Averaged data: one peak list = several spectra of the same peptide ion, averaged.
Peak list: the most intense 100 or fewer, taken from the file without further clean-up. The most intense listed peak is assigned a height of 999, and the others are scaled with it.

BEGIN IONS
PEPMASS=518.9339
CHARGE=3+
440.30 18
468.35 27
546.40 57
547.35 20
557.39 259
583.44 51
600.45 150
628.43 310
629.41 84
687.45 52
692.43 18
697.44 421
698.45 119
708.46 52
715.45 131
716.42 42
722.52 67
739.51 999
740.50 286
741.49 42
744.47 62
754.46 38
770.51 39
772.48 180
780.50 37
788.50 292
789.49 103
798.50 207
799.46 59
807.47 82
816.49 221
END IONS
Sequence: RDPSTASTPPAEVAR
ID confidence: high, 90%
Modifications: none; Monoisotopic mass: 1553.7798 Da; Backbone bonds with an ion: 4 of 14; Residues the ladder does not order: R1-T5, P9-R15
Peak identities: b5 = 557.39; a6 = 600.45; b6 = 628.43; b6 isotope = 629.41; b7-H2O = 697.44; b7-H2O isotope = 698.45; b7 = 715.45; b7 isotope = 716.42; y7-NH3 = 722.52; y7 = 739.51; y7 isotope = 740.50; b8-H2O = 798.50; b8 = 816.49

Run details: Species sampled: Zea mays. Fragment ions were generated by HCD. Fragment tolerance: 0.5 m/z.